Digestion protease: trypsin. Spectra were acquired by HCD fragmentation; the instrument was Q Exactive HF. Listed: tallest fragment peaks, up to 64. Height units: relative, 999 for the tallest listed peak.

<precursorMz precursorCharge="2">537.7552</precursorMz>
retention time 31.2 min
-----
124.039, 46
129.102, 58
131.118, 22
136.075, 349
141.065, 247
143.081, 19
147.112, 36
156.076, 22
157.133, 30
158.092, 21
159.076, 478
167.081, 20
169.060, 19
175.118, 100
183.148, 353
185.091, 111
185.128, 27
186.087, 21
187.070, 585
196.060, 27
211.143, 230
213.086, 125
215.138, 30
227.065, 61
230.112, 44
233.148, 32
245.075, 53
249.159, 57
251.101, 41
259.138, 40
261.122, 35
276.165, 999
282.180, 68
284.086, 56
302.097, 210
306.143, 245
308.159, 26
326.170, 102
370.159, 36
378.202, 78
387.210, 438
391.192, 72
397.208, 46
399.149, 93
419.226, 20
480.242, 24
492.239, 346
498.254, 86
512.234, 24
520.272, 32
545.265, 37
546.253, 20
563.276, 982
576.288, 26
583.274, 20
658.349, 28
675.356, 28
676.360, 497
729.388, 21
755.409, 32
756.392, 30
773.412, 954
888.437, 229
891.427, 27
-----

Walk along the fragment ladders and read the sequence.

Precursor m/z 537.7552, charge 2+, neutral mass 1073.496 Da.

y series | from C-terminus | start H2O + H+ (19.018):
y1 175.118: +156.100 = R
y2 276.165: +101.047 = T
y3 391.192: +115.027 = D
y4 492.239: +101.047 = T
y5 563.276: +71.037 = A
y6 676.360: +113.084 = L/I
y7 773.412: +97.052 = P
y8 888.437: +115.025 = D
From the last y ion up to MH+: 186.07 = possibly W, or A + D, or E + G

From the N-terminus, the b series, with one proton (1.007) as its origin:
b(n) 187.070: +186.063 = possibly W, or A + D, or E + G
b(n) 302.097: +115.027 = D
b(n) 399.149: +97.052 = P
b(n) 512.234: +113.085 = L/I
b(n) 583.274: +71.040 = A

Reading, N- to C-terminus: <gap 186.063>DPLATDTR (unresolved stretches are given as masses). L is written for L/I.

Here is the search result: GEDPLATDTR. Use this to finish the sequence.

The gap of 186.063 is GE, calculated 186.064.
Calculated mass 1073.499 Da; observed 1073.496 Da.

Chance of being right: 0.99
Ion assignments:
276.165	y2
563.276	y5
773.412	y7
187.070	b2
676.360	y6
159.076	a2
387.210	y7^2
183.148	internal-PL-CO
492.239	y4
211.143	internal-PL
888.437	y8
302.097	b3
213.086	internal-DP
185.091	internal-DP-CO
326.170	internal-DPL
175.118	y1
399.149	b4
498.254	internal-PLATD
378.202	y7-H2O^2
391.192	y3
282.180	internal-PLA
227.065	internal-ED-H2O
284.086	b3-H2O
245.075	internal-ED
397.208	internal-DPLA
259.138	y2-NH3
545.265	y5-H2O
157.133	internal-LA-CO
756.392	y7-NH3
658.349	y6-H2O
185.128	internal-LA
512.234	b5
158.092	y1-NH3
546.253	y5-NH3
583.274	b6
169.060	b2-H2O